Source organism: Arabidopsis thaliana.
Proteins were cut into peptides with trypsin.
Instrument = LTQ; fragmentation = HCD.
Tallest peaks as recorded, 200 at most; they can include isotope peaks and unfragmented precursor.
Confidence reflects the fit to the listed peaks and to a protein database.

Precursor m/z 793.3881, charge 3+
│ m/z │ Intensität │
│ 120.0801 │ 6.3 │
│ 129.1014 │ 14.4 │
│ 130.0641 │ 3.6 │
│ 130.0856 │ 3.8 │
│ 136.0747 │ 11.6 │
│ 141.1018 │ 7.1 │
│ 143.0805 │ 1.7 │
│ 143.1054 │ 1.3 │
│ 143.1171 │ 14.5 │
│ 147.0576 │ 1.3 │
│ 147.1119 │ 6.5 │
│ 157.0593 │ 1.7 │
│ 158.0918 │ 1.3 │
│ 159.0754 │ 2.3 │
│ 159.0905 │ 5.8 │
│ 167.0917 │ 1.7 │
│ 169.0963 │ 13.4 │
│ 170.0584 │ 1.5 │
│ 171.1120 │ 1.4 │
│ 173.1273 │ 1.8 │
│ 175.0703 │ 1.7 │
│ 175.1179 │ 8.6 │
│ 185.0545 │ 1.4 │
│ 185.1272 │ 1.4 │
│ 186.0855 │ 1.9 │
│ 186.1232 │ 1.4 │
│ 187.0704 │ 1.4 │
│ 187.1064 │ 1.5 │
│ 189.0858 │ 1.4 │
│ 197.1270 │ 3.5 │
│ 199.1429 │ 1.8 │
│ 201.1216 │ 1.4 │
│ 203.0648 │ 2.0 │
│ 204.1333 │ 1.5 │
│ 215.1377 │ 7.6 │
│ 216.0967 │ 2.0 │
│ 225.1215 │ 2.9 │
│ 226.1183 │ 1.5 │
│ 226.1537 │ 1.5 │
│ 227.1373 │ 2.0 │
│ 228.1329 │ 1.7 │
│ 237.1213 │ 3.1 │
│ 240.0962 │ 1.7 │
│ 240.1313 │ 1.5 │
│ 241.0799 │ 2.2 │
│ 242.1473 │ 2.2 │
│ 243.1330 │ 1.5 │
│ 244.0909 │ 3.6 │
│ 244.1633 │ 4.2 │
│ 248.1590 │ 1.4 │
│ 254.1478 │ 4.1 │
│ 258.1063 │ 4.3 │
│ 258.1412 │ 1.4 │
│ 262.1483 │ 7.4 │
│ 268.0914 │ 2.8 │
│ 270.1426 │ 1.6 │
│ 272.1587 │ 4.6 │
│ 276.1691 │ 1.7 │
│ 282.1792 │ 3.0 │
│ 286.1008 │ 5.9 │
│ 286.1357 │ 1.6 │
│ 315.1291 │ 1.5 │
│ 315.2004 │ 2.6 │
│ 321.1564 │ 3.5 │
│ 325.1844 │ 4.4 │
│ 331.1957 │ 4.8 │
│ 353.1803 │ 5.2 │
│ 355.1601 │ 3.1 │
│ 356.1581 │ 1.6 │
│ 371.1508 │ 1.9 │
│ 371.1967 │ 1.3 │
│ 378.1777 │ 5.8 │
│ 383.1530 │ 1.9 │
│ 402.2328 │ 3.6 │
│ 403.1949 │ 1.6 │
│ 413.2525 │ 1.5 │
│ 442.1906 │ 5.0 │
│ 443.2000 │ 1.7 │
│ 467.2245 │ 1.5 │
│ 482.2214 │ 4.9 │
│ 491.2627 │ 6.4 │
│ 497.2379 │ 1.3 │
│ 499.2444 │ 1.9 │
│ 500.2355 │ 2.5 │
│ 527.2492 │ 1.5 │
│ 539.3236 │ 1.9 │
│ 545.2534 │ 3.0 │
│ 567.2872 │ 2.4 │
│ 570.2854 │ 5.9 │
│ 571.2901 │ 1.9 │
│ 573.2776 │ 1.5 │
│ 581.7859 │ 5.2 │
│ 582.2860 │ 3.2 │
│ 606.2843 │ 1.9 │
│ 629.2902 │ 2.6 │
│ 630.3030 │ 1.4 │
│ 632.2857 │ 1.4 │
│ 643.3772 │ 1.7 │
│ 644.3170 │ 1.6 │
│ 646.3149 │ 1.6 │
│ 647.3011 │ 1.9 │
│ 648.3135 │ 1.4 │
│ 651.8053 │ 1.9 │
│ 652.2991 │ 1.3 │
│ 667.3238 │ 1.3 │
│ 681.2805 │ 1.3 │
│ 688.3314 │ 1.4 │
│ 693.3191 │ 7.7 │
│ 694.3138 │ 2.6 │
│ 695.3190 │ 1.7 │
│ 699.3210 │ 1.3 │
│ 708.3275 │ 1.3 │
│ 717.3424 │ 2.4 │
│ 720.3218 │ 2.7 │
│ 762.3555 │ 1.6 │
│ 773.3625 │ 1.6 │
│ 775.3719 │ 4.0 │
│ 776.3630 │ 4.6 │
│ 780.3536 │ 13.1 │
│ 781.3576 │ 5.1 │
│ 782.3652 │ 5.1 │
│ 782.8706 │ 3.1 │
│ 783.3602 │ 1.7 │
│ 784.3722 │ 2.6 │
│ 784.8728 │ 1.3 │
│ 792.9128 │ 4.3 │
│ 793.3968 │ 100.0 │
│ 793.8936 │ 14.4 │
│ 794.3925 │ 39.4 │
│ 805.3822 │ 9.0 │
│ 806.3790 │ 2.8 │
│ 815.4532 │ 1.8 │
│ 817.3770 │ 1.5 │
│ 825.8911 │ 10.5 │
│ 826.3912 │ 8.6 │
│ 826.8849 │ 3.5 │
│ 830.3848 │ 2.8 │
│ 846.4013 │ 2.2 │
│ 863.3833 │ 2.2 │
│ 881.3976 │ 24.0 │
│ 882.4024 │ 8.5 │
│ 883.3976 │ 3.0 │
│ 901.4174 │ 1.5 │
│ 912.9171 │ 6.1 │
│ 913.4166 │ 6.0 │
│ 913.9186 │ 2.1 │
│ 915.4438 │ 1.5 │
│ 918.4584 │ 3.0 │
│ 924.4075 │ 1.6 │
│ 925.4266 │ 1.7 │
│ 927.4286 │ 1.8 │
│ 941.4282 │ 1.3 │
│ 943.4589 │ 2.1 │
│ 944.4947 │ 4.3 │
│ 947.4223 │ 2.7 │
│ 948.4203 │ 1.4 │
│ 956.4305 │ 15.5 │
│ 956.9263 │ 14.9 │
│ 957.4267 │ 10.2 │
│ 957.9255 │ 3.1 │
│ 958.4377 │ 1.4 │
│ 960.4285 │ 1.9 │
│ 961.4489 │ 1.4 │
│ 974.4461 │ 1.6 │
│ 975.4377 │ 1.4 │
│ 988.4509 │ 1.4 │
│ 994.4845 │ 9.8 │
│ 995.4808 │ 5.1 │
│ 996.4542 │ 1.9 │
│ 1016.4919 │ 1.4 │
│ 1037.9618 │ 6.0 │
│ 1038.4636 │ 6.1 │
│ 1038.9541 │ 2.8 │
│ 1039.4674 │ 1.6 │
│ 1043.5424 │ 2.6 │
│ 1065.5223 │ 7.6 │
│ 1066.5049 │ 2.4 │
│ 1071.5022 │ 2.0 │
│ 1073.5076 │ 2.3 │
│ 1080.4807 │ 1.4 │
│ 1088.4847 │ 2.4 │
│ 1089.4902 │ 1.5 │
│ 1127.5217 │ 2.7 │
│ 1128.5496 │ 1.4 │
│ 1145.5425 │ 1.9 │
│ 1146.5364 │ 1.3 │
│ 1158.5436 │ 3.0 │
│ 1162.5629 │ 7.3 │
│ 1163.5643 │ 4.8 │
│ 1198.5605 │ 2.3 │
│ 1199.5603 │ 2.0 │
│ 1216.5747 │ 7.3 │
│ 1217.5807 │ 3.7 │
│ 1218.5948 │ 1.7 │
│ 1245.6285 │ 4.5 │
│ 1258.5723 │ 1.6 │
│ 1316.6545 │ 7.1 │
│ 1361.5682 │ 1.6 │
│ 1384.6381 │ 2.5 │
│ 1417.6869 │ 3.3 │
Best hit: ELQEFKPASDAPAITSSDLGC[Propionamide]K - highly likely
Modifications: propionamide on C21
Chemical formula: C102H164N26O37S
Mass error: -2.0 ppm
Intensity explained: 27%
Order not shown by the fragments: E1-L2, K6-D10
Labelled peaks: 881.3976 -> y8, 129.1014 -> y1-H2O, 780.3536 -> y7, 994.4845 -> y9, 882.4024 -> y8 13C, 693.3191 -> y6, 215.1377 -> a2, 1065.5223 -> y10, 1162.5629 -> y11, 1216.5747 -> b11, 147.1119 -> y1, 491.2627 -> y4, 120.0801 -> immonium F, 378.1777 -> y3, 353.1803 -> b3-H2O, 581.7859 -> y11²⁺, 781.3576 -> y7 13C, 995.4808 -> y9 13C, 782.3652 -> y7 13C2, 442.1906 -> int(PASDA), 482.2214 -> b4-H2O, 1163.5643 -> y11 13C, 130.0856 -> y1-NH3, 1217.5807 -> b11 13C, 321.1564 -> y2, 582.2860 -> y11²⁺ 13C, 355.1601 -> int(DAPA), 282.1792 -> int(PAI), 225.1215 -> b2-H2O, 1127.5217 -> b10-H2O, 629.2902 -> b5-H2O, 500.2355 -> b4, 1198.5605 -> b11-H2O, 863.3833 -> y8-H2O, 1199.5603 -> b11-H2O 13C, 647.3011 -> b5, 1145.5425 -> b10, 606.2843 -> y5, 371.1508 -> int(PASD), 286.1357 -> int(DLG), 240.1313 -> int(APA), 243.1330 -> b2, 573.2776 -> b10²⁺, 648.3135 -> b12-H2O²⁺, 371.1967 -> b3, 1146.5364 -> b10 13C